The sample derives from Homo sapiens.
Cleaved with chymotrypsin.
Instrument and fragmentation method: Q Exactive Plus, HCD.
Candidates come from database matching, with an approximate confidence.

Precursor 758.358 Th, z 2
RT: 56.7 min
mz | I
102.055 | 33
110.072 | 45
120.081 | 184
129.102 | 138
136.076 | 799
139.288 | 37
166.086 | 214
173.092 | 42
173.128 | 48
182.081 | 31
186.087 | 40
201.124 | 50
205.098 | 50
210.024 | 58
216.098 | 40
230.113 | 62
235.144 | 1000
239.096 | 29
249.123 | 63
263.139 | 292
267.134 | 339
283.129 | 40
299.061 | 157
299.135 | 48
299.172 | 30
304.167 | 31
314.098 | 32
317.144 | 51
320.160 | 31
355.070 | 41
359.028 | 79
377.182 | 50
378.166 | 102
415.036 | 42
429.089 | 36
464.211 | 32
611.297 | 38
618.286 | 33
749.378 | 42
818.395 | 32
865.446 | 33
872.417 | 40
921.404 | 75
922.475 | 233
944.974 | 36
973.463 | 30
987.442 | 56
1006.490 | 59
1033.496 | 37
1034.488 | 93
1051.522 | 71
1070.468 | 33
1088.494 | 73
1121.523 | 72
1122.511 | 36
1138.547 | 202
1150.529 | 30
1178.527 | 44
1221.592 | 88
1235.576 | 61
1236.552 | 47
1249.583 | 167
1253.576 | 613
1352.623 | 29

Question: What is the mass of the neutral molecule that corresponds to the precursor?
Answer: 1514.701 Da. Working: subtract the proton mass 1.00728 from the m/z, then multiply by 2.

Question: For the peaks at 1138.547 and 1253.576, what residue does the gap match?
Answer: Gap 115.029: aspartate (D), residue mass 115.027.

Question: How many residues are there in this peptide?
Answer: Residue count: 14.

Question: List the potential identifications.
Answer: YVDSEGNRISGATF
Confidence: 99%

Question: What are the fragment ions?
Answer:
102.055: E immonium
120.081: F immonium
136.076: Y immonium
166.086: y1
173.092: internal AT
173.128: internal IS-CO
201.124: internal IS
216.098: internal SGA
230.113: internal GAT
235.144: a2
249.123: y2-H2O
263.139: b2
267.134: y2
317.144: internal SGAT
320.160: y3-H2O
377.182: y4-H2O
378.166: b3
464.211: y5-H2O
618.286: y12-H2O^2
865.446: y8
921.404: b8
922.475: y9
1006.490: a9
1033.496: y10-H2O
1034.488: b9
1051.522: y10
1121.523: b10
1138.547: y11
1221.592: a12
1235.576: y12-H2O
1236.552: y12-NH3
1249.583: b12
1253.576: y12

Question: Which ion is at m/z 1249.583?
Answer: At m/z 1249.583: b12, corresponding to the first 12 residues (YVDSEGNRISGA), charge 1+.

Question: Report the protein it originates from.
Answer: Proteasome subunit beta type-5 (PSMB5, P28074), residues 172 to 185.

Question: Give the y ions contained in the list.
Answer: y1, y2, y8, y9, y10, y11 and y12.